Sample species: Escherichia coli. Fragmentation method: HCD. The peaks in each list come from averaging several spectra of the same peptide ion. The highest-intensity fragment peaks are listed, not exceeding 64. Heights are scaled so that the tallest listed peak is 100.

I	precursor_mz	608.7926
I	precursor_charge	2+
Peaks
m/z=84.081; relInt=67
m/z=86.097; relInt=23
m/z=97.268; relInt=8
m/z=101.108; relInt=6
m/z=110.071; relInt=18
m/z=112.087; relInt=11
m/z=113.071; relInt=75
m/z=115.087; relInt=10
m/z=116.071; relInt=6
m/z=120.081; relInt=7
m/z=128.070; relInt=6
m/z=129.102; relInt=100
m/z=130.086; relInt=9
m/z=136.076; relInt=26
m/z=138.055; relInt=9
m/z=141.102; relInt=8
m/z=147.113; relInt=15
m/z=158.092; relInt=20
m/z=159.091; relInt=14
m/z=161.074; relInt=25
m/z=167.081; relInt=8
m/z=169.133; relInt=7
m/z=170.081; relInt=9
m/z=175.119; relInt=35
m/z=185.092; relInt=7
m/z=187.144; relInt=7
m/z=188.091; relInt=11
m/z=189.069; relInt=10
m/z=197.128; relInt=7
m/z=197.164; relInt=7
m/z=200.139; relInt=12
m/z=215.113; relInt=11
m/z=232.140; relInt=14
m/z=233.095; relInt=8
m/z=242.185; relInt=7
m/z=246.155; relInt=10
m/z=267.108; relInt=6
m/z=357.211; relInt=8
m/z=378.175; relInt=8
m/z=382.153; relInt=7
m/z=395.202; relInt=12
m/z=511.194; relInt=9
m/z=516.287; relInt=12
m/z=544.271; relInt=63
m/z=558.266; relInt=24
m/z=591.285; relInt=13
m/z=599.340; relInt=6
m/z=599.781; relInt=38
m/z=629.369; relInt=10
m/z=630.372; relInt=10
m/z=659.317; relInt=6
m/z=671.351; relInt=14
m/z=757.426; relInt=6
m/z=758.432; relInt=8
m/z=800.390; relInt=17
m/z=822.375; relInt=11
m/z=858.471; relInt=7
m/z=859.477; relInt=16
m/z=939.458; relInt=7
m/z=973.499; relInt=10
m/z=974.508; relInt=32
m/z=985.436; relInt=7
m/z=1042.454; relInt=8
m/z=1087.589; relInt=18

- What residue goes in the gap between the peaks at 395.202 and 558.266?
  The two peaks differ by 163.064; this matches tyrosine (Y), residue mass 163.063.

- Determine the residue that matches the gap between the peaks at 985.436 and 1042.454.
  They sit 57.018 apart, and that matches glycine (G) (residue mass 57.021).

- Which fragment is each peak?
  175.119: y1 +R
232.140: y2 +G
395.202: y3 +Y
558.266: y4 +Y
671.351: y5 +I
800.390: y6 +E
544.271: y8++ +MR
659.317: b5
822.375: b6 +Y
985.436: b7 +Y
1042.454: b8 +G
158.092: y1-NH3
215.113: y2-NH3
378.175: y3-NH3
939.458: y7-NH3
233.095: a2
599.781: precursor-H2O++
86.097: Imm-L/I
112.087: Imm-R-NH3
136.076: Imm-Y

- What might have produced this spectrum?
  EMREIYYGR
Est. probability: 99%
Also possible: nothing close

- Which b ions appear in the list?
  b5, b6, b7 and b8.

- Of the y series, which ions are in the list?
  y1, y2, y3, y4, y5, y6 and y8.

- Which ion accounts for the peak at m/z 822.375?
  The peak at m/z 822.375 belongs to b6, i.e. the first 6 residues (EMREIY), charge 1+.